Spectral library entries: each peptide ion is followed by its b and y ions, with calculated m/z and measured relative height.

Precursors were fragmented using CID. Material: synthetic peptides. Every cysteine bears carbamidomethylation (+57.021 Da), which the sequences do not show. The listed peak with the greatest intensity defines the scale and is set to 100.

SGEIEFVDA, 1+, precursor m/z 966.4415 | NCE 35
[387.187, 2.00] [b(4)]  [451.219, 2.00] [y(4)]  [516.230, 6.00] [b(5)]
[580.261, 4.00] [y(5)]  [663.298, 28.00] [b(6)]  [693.345, 3.00] [y(6)]
[762.367, 100.00] [b(7)]  [877.394, 46.00] [b(8)]  [879.409, 2.00] [y(8)]

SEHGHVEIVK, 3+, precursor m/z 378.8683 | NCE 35
[147.113, 6.00] [y(1)]  [217.082, 13.00] [b(2)]  [246.181, 3.00] [y(2)]
[274.614, 9.00] [b(5)++]  [294.192, 11.00] [y(5)++]  [324.148, 11.00] [b(6)++]
[354.141, 4.00] [b(3)]  [359.265, 8.00] [y(3)]  [362.721, 3.00] [y(6)++]
[388.670, 7.00] [b(7)++]  [391.232, 15.00] [y(7)++]  [445.212, 25.00] [b(8)++]
[459.761, 100.00] [y(8)++]  [488.308, 12.00] [y(4)]  [494.746, 8.00] [b(9)++]
[524.283, 10.00] [y(9)++]  [548.221, 9.00] [b(5)]  [587.376, 6.00] [y(5)]
[724.435, 1.00] [y(6)]  [776.332, 1.00] [b(7)]  [889.416, 3.00] [b(8)]

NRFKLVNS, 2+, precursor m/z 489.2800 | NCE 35
[220.093, 28.00] [y(2)]  [271.151, 15.00] [b(2)]  [280.674, 1.00] [y(5)++]
[319.161, 8.00] [y(3)]  [330.203, 3.00] [b(5)++]  [379.737, 34.01] [b(6)++]
[418.220, 11.00] [b(3)]  [432.245, 15.00] [y(4)]  [436.759, 25.00] [b(7)++]
[546.315, 27.00] [b(4)]  [560.340, 5.00] [y(5)]  [659.399, 28.00] [b(5)]
[707.409, 11.00] [y(6)]  [758.467, 100.00] [b(6)]